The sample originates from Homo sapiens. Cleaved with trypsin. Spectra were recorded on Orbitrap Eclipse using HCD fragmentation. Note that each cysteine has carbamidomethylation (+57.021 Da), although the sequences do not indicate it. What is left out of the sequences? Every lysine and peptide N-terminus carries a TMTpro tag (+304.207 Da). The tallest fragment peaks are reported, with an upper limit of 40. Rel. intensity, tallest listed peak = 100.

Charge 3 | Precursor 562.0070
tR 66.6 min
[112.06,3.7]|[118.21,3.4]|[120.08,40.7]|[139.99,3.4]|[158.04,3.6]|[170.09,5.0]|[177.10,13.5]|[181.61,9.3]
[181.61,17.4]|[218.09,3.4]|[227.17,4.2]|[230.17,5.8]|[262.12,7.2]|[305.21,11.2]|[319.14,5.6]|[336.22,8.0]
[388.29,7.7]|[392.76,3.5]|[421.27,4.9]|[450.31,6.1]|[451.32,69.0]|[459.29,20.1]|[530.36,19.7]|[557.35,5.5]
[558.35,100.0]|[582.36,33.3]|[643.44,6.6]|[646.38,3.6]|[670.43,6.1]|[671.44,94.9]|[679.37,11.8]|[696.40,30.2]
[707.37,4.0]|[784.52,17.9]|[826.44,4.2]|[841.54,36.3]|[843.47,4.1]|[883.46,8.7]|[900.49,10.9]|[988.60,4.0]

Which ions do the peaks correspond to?
mz,ion
451.32,y1
582.36,y2
696.40,y3
843.47,y4
900.49,y5
459.29,b2
558.35,b3
671.44,b4
784.52,b5
841.54,b6
988.60,b7
679.37,y3-NH3
826.44,y4-NH3
883.46,y5-NH3
530.36,a3
643.44,a4
227.17,int(LL)
262.12,int(FN)
319.14,int(GFN)
120.08,immonium F
305.21,whole tag

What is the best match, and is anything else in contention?
PGVLLGFNMK (very strong, 99%)